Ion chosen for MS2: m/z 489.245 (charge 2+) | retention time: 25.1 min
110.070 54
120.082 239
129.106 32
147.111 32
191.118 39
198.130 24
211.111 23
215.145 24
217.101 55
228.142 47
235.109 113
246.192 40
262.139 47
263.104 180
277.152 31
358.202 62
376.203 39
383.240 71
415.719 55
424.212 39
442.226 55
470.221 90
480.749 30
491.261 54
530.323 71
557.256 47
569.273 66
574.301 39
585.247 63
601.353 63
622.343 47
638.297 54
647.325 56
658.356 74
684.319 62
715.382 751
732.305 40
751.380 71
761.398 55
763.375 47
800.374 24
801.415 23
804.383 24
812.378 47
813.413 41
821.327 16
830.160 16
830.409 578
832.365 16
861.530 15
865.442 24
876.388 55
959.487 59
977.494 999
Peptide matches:
- FDGGAFHVK 99%
PTMs: none | Calculated monoisotopic mass: 976.4767 Da | Share of listed intensity explained: 46% | Backbone bonds with an ion: 7 of 8 | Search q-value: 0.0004
Assigned peaks:
ion	m/z
y7	715.382
y8	830.409
imm. F	120.082
b2	263.104
a2	235.109
y6	658.356
y3	383.240
y5	601.353
y7++	358.202
y8++	415.719
imm. H	110.070
b7	732.305
y1	147.111

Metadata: The digesting enzyme was trypsin.